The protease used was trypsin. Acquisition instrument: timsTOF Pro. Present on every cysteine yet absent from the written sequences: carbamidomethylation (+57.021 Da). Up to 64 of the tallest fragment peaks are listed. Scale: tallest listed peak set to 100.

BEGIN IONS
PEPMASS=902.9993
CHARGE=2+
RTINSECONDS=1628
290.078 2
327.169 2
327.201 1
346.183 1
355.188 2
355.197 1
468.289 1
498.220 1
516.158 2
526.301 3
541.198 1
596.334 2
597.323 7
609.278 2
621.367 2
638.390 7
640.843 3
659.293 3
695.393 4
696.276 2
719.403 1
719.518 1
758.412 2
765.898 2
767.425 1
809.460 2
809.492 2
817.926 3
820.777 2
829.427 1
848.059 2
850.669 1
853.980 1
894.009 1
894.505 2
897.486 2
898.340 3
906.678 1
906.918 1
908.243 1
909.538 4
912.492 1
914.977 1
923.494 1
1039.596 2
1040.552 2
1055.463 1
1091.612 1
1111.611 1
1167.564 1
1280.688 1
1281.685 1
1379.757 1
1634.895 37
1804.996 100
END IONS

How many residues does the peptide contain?
It has 17 residues.

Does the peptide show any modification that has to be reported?
No.

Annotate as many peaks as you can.
346.183 -> y3; 596.334 -> y5; 695.393 -> y6; 909.538 -> y8; 1280.688 -> y11; 640.843 -> y11++; 1379.757 -> y12; 1634.895 -> y15; 638.390 -> b7; 767.425 -> b8; 894.009 -> parent-H2O++; 1804.996 -> parent; 355.197 -> int PTGV; 597.323 -> int PTGVIE; 894.505 -> parent-H2O++ iso1; 1281.685 -> y11 iso1

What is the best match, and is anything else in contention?
VAPTGVIEETLVHIGNR
Certainty: 0.99

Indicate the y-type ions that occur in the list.
y3, y5, y6, y8, y11, y12 and y15.

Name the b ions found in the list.
b7 and b8.